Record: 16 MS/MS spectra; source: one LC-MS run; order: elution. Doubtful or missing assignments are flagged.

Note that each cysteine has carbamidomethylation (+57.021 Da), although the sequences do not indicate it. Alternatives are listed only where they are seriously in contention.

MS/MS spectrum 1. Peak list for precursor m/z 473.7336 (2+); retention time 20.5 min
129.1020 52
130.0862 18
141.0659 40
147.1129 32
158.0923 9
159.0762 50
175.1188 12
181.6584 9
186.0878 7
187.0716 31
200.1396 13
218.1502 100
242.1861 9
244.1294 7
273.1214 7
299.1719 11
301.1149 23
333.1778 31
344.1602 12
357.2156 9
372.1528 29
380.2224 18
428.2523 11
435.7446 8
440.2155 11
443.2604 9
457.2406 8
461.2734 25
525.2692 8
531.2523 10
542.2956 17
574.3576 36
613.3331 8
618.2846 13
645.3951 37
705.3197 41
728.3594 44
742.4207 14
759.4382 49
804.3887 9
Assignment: AAVSSSGPDR (prob. 0.90)
Matched intensity: 13%
Assignments:
175.1188 y1
531.2523 y5
618.2846 y6
705.3197 y7
804.3887 y8
158.0923 y1-NH3
273.1214 y2-NH3
344.1602 y7-H2O++
Looks chimeric with: GENALKDAK/2 at m/z 473.25, with y1 147.1129, b2 187.0716, y2 218.1502, b3 301.1149, y3 333.1778, b4 372.1528, y4 461.2734, y5 574.3576, b6 613.3331, y6 645.3951, b7 728.3594, y7 759.4382

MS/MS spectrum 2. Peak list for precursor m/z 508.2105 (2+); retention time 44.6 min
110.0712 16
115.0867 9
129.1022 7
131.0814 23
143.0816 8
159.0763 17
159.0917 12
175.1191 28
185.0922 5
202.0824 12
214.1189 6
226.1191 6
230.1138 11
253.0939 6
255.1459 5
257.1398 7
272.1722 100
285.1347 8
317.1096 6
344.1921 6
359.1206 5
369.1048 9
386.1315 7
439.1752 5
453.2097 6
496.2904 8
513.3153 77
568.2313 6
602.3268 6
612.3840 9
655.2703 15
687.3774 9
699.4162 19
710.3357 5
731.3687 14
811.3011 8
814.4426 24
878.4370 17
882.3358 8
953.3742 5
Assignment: SSWSDYDR (prob. 0.90)
Matched intensity: 12%
Assignments:
175.1191 y1
453.2097 y3
568.2313 y4
655.2703 y5
159.0917 imm W
Looks chimeric with: SNDSVPQLR/2 at m/z 508.26, with b2 202.0824, b3 317.1096, y4 513.3153, y5 612.3840, y6 699.4162, y7 814.4426

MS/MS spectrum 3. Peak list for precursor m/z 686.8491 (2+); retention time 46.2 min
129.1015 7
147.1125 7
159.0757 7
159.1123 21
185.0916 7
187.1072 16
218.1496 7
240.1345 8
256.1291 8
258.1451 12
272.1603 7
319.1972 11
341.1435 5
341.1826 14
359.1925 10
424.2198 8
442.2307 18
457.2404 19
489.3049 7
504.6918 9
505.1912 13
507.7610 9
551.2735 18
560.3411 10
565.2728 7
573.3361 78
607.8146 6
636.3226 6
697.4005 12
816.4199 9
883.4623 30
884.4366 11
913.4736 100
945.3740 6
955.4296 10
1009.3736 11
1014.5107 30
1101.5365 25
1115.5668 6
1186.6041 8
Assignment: TGLSMGEHAAVTAK (prob. 0.99)
Matched intensity: 44%
Assignments:
147.1125 y1
218.1496 y2
319.1972 y3
489.3049 y5
560.3411 y6
697.4005 y7
883.4623 y9
442.2307 y9++
1014.5107 y10
507.7610 y10++
1101.5365 y11
551.2735 y11++
607.8146 y12++
636.3226 y13++
159.0757 b2
272.1603 b3
359.1925 b4
955.4296 b10
129.1015 y1-H2O
341.1826 b4-H2O
240.1345 int(GLS-H2O)
258.1451 int(GLS)

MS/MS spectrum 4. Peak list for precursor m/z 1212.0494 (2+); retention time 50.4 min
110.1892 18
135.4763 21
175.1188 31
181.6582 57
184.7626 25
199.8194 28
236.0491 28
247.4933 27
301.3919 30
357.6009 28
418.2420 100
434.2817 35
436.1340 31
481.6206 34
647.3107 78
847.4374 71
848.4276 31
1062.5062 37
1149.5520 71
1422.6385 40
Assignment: LLTNDGSNGESGESSQSINDAATR (prob. 0.90)
Matched intensity: 52%
Assignments:
175.1188 y1
418.2420 y4
647.3107 y6
847.4374 y8
1062.5062 y10
1149.5520 y11
1422.6385 y14

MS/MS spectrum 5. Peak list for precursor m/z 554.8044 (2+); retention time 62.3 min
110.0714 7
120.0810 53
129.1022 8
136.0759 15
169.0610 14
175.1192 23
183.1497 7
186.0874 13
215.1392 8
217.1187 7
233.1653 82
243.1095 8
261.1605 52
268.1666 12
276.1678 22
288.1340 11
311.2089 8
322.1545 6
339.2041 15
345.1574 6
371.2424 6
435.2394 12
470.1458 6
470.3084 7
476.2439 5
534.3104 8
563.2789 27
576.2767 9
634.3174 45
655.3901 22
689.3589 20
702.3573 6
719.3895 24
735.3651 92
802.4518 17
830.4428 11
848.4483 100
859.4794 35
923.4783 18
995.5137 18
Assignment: IFLTASAETR (prob. 0.99)
Matched intensity: 62%
Assignments:
175.1192 y1
276.1678 y2
476.2439 y4
563.2789 y5
634.3174 y6
735.3651 y7
848.4483 y8
995.5137 y9
261.1605 b2
830.4428 y8-H2O
233.1653 a2
215.1392 int(LT)
120.0810 imm F
Looks chimeric with: GQGFGQVLM[Oxidation]R/2 at m/z 554.78, with b2 186.0874, b3 243.1095, y2 322.1545, y3 435.2394, y4 534.3104, y6 719.3895, y8 923.4783

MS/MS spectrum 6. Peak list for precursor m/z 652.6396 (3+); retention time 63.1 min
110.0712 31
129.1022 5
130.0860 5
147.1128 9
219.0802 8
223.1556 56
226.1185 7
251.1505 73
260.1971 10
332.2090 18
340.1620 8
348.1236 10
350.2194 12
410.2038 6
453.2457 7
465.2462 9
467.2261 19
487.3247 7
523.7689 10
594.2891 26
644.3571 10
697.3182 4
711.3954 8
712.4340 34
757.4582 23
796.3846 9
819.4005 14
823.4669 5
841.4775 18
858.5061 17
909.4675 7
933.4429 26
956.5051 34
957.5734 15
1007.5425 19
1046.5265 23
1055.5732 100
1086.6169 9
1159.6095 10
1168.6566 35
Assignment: AYVTGPSALAADMHHSGDR (prob. 0.50); or YAGWSSCFRREAGSHGK (prob. 0.15); or anything else (prob. 0.35)
More than one sequence is compatible with the scan.
Assignments (first sequence):
796.3846 b16-H2O++
110.0712 imm H
Looks chimeric with: HLVDEPQNLIK/2 at m/z 653.36, with y1 147.1128, b2 251.1505, y2 260.1971, b3 350.2194, b4 465.2462, y4 487.3247, b5 594.2891, y6 712.4340, b7 819.4005, y7 841.4775, b8 933.4429, y8 956.5051, b9 1046.5265, y9 1055.5732, b10 1159.6095, y10 1168.6566

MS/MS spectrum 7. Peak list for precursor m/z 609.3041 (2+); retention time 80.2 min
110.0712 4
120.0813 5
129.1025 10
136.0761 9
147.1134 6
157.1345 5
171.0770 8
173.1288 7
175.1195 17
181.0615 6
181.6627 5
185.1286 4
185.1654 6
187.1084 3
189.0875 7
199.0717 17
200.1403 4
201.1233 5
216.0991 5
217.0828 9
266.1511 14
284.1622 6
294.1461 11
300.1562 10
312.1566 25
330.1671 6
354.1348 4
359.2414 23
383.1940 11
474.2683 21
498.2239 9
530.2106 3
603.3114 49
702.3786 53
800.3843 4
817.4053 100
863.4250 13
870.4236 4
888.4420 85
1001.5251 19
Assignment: ESLADVEDAIR (prob. 0.99)
Matched intensity: 80%
Assignments:
175.1195 y1
359.2414 y3
474.2683 y4
603.3114 y5
702.3786 y6
817.4053 y7
888.4420 y8
1001.5251 y9
217.0828 b2
330.1671 b3
800.3843 y7-NH3
199.0717 b2-H2O
312.1566 b3-H2O
383.1940 b4-H2O
498.2239 b5-H2O
189.0875 a2
157.1345 int(LA-CO)
173.1288 int(SL-CO)
185.1286 int(LA)
201.1233 int(SL)
300.1562 int(LAD)

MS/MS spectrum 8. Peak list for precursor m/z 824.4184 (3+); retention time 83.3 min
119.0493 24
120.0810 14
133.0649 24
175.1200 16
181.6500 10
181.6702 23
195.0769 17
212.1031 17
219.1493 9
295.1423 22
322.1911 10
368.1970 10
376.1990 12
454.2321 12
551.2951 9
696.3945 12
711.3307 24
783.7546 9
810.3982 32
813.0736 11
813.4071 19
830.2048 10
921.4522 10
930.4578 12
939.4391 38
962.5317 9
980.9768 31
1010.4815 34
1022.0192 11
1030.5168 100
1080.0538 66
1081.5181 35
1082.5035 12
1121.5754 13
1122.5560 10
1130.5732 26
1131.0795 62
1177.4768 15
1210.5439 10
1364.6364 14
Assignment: NPTVVTRPLEGPEAAEVCQTFR (prob. 0.99)
Matched intensity: 73%
Assignments:
175.1200 y1
322.1911 y2
551.2951 y4
711.3307 y5
810.3982 y6
939.4391 y7
1010.4815 y8
1081.5181 y9
1210.5439 y10
1364.6364 y12
930.4578 y16++
980.9768 y17++
1030.5168 y18++
1080.0538 y19++
1130.5732 y20++
212.1031 b2
921.4522 y16-H2O++
1022.0192 y18-NH3++
1121.5754 y20-H2O++
195.0769 b2-NH3
295.1423 b3-H2O
120.0810 imm F
1131.0795 y20++ M+1

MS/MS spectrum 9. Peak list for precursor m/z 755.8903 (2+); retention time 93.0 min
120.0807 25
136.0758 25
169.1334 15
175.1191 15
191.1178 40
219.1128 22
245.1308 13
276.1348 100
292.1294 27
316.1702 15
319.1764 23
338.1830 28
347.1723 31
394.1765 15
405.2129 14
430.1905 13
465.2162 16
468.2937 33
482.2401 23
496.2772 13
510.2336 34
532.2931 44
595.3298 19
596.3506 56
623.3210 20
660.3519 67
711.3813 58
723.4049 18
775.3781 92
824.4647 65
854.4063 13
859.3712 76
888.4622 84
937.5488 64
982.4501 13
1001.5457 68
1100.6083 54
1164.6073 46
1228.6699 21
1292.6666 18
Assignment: AFGAYLIDQPLM[Oxidation]R (prob. 0.99)
Matched intensity: 81%
Assignments:
175.1191 y1
532.2931 y4
660.3519 y5
775.3781 y6
888.4622 y7
1001.5457 y8
1164.6073 y9
1292.6666 y11
219.1128 b2
276.1348 b3
347.1723 b4
510.2336 b5
623.3210 b6
468.2937 y4-CH4SO
596.3506 y5-CH4SO
711.3813 y6-CH4SO
824.4647 y7-CH4SO
937.5488 y8-CH4SO
1100.6083 y9-CH4SO
1228.6699 y11-CH4SO
191.1178 a2
319.1764 a4
482.2401 a5
292.1294 int(GAY)
405.2129 int(GAYL)
120.0807 imm F
136.0758 imm Y

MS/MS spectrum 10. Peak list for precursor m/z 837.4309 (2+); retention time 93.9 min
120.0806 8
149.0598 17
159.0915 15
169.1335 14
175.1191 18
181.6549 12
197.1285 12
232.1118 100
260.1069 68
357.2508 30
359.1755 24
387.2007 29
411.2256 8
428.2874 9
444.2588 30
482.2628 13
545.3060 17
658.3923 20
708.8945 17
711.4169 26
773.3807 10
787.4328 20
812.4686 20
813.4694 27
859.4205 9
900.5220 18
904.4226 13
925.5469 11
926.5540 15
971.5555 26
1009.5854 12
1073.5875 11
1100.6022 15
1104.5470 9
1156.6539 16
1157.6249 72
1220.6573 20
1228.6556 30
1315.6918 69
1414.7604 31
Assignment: CVVSAGEALELGLAER (prob. 0.99)
Matched intensity: 56%
Assignments:
175.1191 y1
545.3060 y5
658.3923 y6
787.4328 y7
900.5220 y8
971.5555 y9
1100.6022 y10
1157.6249 y11
1228.6556 y12
1315.6918 y13
1414.7604 y14
260.1069 b2
359.1755 b3
232.1118 a2
Looks chimeric with: AADPVFM[Oxidation]LTGPIPATR/2 at m/z 836.94, with y4 444.2588, y7 711.4169, y8 812.4686, y9 925.5469

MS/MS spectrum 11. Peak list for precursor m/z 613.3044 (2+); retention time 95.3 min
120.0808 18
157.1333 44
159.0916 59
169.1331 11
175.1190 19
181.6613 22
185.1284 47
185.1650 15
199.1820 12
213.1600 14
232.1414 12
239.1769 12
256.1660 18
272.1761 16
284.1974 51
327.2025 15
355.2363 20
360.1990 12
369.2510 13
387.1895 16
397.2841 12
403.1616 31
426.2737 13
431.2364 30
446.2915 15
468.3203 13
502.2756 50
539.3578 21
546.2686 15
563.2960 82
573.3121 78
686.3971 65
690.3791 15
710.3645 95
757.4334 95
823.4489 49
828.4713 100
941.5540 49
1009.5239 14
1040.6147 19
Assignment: TDWLFPQYR (prob. 0.99)
Matched intensity: 29%
Assignments:
175.1190 y1
563.2960 y4
710.3645 y5
823.4489 y6
1009.5239 y7
403.1616 b3
546.2686 y4-NH3
120.0808 imm F
159.0916 imm W
Looks chimeric with: ALVLAALAAAQGR/2 at m/z 612.88, with b2 185.1284, y2 232.1414, b3 284.1974, y3 360.1990, b4 397.2841, y4 431.2364, b5 468.3203, y5 502.2756, b6 539.3578, y6 573.3121, y7 686.3971, y8 757.4334, y9 828.4713, y10 941.5540

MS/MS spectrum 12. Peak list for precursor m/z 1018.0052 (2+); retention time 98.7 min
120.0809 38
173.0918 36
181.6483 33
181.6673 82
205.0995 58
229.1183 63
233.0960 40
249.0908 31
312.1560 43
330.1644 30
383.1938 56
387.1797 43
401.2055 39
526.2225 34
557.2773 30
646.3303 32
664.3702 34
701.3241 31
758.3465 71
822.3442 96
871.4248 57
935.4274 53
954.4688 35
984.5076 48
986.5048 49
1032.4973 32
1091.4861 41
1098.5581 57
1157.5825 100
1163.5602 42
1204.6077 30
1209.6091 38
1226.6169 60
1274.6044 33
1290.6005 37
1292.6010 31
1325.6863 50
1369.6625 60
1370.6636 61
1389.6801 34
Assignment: TMVATAAVQNLLGGDEAM[Oxidation]AR (prob. 0.90)
Matched intensity: 40%
Assignments:
822.3442 y8
935.4274 y9
1290.6005 y12
1389.6801 y13
233.0960 b2
646.3303 b7
701.3241 y7-CH4SO
758.3465 y8-CH4SO
871.4248 y9-CH4SO
984.5076 y10-CH4SO
1098.5581 y11-CH4SO
1226.6169 y12-CH4SO
1325.6863 y13-CH4SO
557.2773 b6-H2O
205.0995 a2

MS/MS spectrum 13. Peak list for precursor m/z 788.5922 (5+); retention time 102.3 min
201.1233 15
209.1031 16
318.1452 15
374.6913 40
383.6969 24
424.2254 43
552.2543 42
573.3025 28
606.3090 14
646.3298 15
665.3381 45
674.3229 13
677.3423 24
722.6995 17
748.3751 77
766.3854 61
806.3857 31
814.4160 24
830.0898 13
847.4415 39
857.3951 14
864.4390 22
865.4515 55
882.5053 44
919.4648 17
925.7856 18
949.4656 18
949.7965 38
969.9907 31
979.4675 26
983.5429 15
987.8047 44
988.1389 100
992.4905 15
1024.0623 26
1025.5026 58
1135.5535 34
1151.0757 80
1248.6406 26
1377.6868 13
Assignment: AHQSGALTVLDACQSVPHQPVDLHELGVDFAAFSGHK (prob. 0.90)
Matched intensity: 79%
Assignments:
646.3298 y6
864.4390 y8
979.4675 y9
1135.5535 y11
1248.6406 y12
1377.6868 y13
814.4160 y15++
969.9907 y18++
1151.0757 y21++
925.7856 y25+++
949.4656 y26+++
987.8047 y27+++
1025.5026 y28+++
209.1031 b2
552.2543 b6
665.3381 b7
766.3854 b8
383.6969 b8++
865.4515 b9
748.3751 b8-H2O
374.6913 b8-H2O++
847.4415 b9-H2O
424.2254 b9-H2O++
201.1233 int(TV)
674.3229 int(PHQPVD)
949.7965 y26+++ M+1
988.1389 y27+++ M+1

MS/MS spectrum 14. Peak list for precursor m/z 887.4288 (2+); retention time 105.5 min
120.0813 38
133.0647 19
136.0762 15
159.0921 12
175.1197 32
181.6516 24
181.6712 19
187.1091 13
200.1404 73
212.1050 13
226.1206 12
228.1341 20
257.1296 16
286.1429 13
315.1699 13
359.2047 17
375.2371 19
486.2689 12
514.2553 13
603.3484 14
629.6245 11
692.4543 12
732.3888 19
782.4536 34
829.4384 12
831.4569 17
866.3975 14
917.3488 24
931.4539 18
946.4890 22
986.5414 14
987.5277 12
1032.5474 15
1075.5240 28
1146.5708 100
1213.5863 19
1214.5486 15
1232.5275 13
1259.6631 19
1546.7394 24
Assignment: NIGDDIAEDVEIDLSR (prob. 0.99)
Matched intensity: 47%
Assignments:
175.1197 y1
375.2371 y3
603.3484 y5
732.3888 y6
831.4569 y7
946.4890 y8
1075.5240 y9
1146.5708 y10
1259.6631 y11
1546.7394 y14
228.1341 b2
200.1404 a2
286.1429 int(IGD)

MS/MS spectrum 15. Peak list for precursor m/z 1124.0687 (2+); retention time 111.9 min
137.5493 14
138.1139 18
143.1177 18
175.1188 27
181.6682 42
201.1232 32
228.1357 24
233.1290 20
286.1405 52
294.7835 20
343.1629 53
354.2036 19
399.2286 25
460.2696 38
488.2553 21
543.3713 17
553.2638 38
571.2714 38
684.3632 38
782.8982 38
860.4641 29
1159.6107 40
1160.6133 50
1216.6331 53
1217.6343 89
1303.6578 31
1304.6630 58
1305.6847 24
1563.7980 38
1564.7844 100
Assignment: DIGLGDLPYSGPTTALTDVWR (prob. 0.99)
Matched intensity: 55%
Assignments:
175.1188 y1
460.2696 y3
860.4641 y7
1159.6107 y10
1216.6331 y11
1303.6578 y12
1563.7980 y14
286.1405 b3
399.2286 b4
571.2714 b6
684.3632 b7
553.2638 b6-H2O
201.1232 a2
228.1357 int(GLG)
343.1629 int(GLGD)
1160.6133 y10 M+1

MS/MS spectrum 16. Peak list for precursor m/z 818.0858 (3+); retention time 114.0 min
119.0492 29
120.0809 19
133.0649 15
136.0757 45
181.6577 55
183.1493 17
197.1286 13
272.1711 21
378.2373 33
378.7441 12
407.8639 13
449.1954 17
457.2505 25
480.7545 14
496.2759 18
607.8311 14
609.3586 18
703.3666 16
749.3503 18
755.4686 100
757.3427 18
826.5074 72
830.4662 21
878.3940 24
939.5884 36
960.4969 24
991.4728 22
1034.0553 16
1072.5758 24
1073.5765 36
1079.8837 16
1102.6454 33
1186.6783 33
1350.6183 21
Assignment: LGYQESAELCAQYLAPVLDAIK (prob. 0.80); or LGYQESAELCAQYLAPVLDALK (prob. 0.10)
Leucine and isoleucine cannot be told apart here.
Assignments (first sequence):
755.4686 y7
378.2373 y7++
826.5074 y8
939.5884 y9
1102.6454 y10
749.3503 b7
878.3940 b8
991.4728 b9
1350.6183 b12
197.1286 int(PV)
496.2759 int(PVLDA)
609.3586 int(PVLDAI)
136.0757 imm Y

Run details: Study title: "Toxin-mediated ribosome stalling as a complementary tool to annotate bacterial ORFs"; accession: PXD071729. Taxonomy: Mycobacterium tuberculosis H37Rv. The protease used was trypsin. Spectra from Orbitrap Eclipse.